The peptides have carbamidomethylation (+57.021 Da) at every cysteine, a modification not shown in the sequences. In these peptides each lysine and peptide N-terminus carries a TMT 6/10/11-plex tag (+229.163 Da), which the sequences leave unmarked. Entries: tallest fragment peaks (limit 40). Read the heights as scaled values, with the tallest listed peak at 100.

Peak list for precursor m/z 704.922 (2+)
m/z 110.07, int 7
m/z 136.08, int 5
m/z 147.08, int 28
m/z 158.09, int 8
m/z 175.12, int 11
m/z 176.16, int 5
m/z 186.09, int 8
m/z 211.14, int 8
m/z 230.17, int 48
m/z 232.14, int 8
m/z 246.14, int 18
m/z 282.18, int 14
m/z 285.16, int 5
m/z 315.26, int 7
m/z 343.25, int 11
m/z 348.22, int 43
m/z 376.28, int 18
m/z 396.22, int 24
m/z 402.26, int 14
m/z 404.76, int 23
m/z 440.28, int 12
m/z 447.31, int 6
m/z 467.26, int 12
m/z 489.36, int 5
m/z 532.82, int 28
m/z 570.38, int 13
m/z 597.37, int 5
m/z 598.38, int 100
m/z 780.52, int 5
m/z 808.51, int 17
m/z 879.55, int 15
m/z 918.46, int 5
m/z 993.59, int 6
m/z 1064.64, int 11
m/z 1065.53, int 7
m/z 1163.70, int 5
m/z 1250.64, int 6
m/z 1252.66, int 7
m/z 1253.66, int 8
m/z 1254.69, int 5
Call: TAPVPLANAVVQ 0.99
Molecular formula: C61[13C]4H110N15[15N]O18
Bonds covered: 8 of 11
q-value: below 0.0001
From protein: MYG1 exonuclease (Myg1, Q641W2)
Neutral mass: 1407.829 Da
Order not shown by the fragments: T1-A2, P3-V4, P5-L6
Fragment annotation:
y1+: 147.08
cleaved tag: 230.17
y2+: 246.14
internal PLA: 282.18
internal NAV: 285.16
internal PLAN: 396.22
b2+: 402.26
internal PLANA: 467.26
a4+: 570.38
b4+: 598.38
a6+: 780.52
b6+: 808.51
b7+: 879.55
b8+: 993.59
b9+: 1064.64
b10+: 1163.70

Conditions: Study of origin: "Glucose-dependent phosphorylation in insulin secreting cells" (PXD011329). The biological source of the sample is Rattus norvegicus. Sample conditions: strain: INS-1E; material: cell lysate; medium: Krebs-Ringer bicarbonate HEPES buffer; multiplexed conditions: high glucose 16.7 mM and low glucose 2.5 mM at 5, 30 and 60 min. Enzymatic digestion was performed using trypsin. For these measurements the instrument was LTQ Orbitrap Elite.